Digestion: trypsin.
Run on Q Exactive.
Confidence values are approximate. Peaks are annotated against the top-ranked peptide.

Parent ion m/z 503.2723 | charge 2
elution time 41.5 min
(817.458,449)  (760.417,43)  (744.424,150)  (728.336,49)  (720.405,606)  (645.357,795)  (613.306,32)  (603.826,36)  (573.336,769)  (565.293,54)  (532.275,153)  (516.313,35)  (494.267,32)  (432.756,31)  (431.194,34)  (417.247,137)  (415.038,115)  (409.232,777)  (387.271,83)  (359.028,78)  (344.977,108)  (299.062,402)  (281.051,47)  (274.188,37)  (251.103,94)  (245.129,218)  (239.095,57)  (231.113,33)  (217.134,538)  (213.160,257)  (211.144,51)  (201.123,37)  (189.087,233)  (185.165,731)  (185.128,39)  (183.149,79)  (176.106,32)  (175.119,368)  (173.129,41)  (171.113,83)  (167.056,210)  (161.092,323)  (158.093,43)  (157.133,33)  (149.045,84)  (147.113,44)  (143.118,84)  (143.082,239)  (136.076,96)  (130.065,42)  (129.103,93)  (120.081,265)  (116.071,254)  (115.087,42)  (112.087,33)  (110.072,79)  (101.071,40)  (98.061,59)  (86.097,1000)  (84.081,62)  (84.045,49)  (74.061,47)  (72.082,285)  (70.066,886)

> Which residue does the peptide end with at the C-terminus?
R, arginine.

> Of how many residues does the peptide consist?
9 residues long.

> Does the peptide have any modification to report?
No, none to report.

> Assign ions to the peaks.
- imm. L/I, 86.097
- imm. P, 70.066
- y7^2, 409.232
- y5, 573.336
- int. IV-CO, 185.165
- y6, 720.405
- int. PF-CO, 217.134
- y7, 817.458
- y1, 175.119
- a2, 161.092
- imm. V, 72.082
- imm. F, 120.081
- int. IV, 213.160
- b2, 189.087
- int. PF, 245.129
- y3, 387.271
- imm. E-H2O, 84.045
- imm. T, 74.061
- y1-NH3, 158.093
- y2, 274.188
- y4, 516.313
- int. PFGE, 431.194
- imm. R-NH3, 112.087
- prec-H2O^2, 494.267

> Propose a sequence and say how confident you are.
{"STPFGEIVR": "99%"}

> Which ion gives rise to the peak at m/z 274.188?
The peak at m/z 274.188 comes from y2, that is, the last 2 residues (VR), charge 1+.

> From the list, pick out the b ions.
b2.